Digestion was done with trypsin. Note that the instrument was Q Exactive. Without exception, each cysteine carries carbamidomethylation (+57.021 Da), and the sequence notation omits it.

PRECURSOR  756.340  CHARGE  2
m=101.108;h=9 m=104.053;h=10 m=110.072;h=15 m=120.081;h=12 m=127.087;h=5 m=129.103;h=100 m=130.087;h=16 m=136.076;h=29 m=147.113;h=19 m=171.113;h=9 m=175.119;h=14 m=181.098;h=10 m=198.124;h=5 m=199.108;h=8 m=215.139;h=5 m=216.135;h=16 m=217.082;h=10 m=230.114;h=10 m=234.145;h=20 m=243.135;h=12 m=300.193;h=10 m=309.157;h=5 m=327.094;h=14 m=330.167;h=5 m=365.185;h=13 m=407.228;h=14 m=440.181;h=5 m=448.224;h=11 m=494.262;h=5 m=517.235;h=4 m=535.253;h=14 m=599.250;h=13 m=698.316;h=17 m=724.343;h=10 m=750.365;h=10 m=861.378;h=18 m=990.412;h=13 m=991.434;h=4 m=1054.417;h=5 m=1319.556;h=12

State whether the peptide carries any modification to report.
Yes, it bears oxidation on M9.

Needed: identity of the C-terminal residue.
Lysine, i.e. K.

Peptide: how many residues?
12 residues.

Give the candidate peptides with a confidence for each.
KSELEYYSM(ox)MSK
Conf.: high, 95%

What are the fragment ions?
- 147.113: y(1) +K
- 234.145: y(2) +S
- 365.185: y(3) +M
- 599.250: y(5) +SM(ox)
- 1054.417: y(8) +EYY
- 216.135: b(2) +KS
- 750.365: b(6)
- 129.103: y(1)-H2O
- 130.087: y(1)-NH3
- 448.224: y(4)-CH4SO
- 535.253: y(5)-CH4SO
- 698.316: y(6)-CH4SO
- 861.378: y(7)-CH4SO
- 198.124: b(2)-H2O
- 199.108: b(2)-NH3
- 101.108: a(1)
- 724.343: prec-CH4SO(2+)
- 330.167: int(SEL)
- 104.053: imm M
- 136.076: imm Y

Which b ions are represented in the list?
b2 and b6.

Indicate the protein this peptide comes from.
Large ribosomal subunit protein eL30 (rpl-30, Q7S7F1), residues 56 to 67.

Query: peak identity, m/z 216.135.
Assignment for m/z 216.135: b(2), i.e. the first 2 residues (KS), charge 1+.

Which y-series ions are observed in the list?
y1, y2, y3, y5 and y8.